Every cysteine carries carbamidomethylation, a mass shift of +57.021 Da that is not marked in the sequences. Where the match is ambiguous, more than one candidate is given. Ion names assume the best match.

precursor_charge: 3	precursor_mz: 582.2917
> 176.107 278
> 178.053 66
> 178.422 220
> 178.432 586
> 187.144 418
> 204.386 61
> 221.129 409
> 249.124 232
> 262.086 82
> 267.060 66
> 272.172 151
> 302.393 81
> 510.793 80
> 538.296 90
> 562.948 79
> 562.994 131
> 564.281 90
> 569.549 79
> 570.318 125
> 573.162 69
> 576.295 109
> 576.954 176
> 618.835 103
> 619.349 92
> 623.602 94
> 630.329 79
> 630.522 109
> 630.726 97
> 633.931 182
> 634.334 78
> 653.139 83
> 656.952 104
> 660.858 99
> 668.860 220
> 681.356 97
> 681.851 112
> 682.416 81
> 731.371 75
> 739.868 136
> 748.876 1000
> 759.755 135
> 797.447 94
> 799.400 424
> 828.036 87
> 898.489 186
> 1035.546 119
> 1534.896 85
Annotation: {"a2": 221.129, "b2": 249.124, "y12++": 668.860, "y6": 682.416, "y13-H2O++": 739.868, "y13++": 748.876, "y7": 797.447, "y14++": 799.400, "y8": 898.489, "y9": 1035.546}
Peptide call: FTCTVTHTDLPS[Formyl]PLK
Reliability: fair, 80%
Lower-ranked matches: none
Measured neutral mass: 1743.853 Da

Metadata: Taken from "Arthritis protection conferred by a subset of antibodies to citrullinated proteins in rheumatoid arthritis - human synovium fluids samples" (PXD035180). The specimen is from Homo sapiens. Proteins were proteolysed with trypsin. For these measurements the instrument was Orbitrap Fusion Lumos and fragmentation was done by HCD.